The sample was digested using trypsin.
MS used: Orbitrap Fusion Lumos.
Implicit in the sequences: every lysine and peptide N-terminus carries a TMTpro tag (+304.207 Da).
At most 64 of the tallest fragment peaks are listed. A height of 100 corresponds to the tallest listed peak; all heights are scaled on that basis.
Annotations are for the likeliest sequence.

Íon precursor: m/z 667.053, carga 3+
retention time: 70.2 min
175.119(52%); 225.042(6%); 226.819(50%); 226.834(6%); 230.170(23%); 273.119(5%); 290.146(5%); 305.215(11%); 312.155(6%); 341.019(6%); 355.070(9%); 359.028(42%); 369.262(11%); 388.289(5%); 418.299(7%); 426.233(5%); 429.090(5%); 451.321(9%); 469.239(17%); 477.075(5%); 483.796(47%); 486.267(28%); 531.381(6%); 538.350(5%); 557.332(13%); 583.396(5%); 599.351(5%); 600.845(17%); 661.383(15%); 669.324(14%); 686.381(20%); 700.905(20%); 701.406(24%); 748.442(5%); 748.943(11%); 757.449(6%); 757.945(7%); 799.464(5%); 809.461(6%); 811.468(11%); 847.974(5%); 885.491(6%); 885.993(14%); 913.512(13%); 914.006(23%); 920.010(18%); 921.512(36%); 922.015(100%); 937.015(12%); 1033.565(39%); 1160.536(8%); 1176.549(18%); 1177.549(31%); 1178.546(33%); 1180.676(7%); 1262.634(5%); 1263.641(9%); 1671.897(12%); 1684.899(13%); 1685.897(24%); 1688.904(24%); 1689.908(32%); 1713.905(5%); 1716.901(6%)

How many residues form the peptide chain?
A total of 12 residues.

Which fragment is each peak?
y(1) (175.119); b(3) 2+ (483.796); y(9) (1033.565); y(4) (486.267); b(7) 2+ isotope (701.406); b(7) 2+ (700.905); y(6) (686.381); b(5) 2+ (600.845); y(4)-NH3 (469.239); prec-NH3 3+ (661.383); b(4) 2+ (557.332); b(1) 2+ (369.262); cleaved tag (305.215); b(8) 2+ isotope (757.945); b(8) 2+ (757.449); internal-PVD (312.155); y(5) (599.351); y(2)-NH3 (273.119); y(11) (1262.634); y(2) (290.146); y(7) (799.464); b(8)-H2O 2+ (748.442)

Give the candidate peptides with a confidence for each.
KNDFSISLPVDR
Reliability: 99%

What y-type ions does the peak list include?
y1, y2, y4, y5, y6, y7, y9 and y11.

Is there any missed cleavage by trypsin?
The chain stayed uncut after K1, which makes 1.

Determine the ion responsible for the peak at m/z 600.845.
The ion at m/z 600.845 is b(5) 2+, corresponding to the first 5 residues (KNDFS), charge 2+.

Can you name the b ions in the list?
b1, b3, b4, b5, b7 and b8.